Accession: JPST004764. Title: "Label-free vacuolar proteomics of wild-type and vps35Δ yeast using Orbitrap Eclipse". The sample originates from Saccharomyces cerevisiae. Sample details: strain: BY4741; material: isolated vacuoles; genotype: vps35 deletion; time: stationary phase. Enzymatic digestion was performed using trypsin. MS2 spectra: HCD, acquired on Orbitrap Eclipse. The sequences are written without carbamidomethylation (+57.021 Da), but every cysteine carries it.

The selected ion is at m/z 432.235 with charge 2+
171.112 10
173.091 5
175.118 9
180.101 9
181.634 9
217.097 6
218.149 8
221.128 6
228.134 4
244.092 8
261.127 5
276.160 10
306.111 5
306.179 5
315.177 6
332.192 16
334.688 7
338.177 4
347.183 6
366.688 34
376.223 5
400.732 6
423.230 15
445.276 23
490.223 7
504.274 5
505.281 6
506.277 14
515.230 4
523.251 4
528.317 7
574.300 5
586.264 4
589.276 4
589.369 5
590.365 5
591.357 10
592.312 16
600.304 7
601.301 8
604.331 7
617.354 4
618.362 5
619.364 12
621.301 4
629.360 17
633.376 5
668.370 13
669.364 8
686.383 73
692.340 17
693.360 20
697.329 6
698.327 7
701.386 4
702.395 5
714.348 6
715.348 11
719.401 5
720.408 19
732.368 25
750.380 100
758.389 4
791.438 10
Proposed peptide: IGTM(ox)LNAK
ID confidence: 99%
Alternative assignments: nothing close
Monoisotopic mass: 862.4582 Da
Matched intensity: 53%
Backbone bonds with an ion: 6 of 7
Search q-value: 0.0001
From protein: Vesicular-fusion protein SEC18 (SEC18, P18759)
Residues: 294-301
Organism: Saccharomyces cerevisiae
Observed mass: 862.455 Da
Stretches of unproven order: A7-K8
Peak annotations: 218.149 (y2), 332.192 (y3), 445.276 (y4), 592.312 (y5), 693.360 (y6), 347.183 (y6²⁺), 750.380 (y7), 171.112 (b2), 528.317 (y5-CH4SO), 629.360 (y6-CH4SO), 338.177 (y6-H2O²⁺), 686.383 (y7-CH4SO), 732.368 (y7-H2O), 366.688 (y7-H2O²⁺), 423.230 (precursor-H2O²⁺), 306.111 (internal GTM(ox))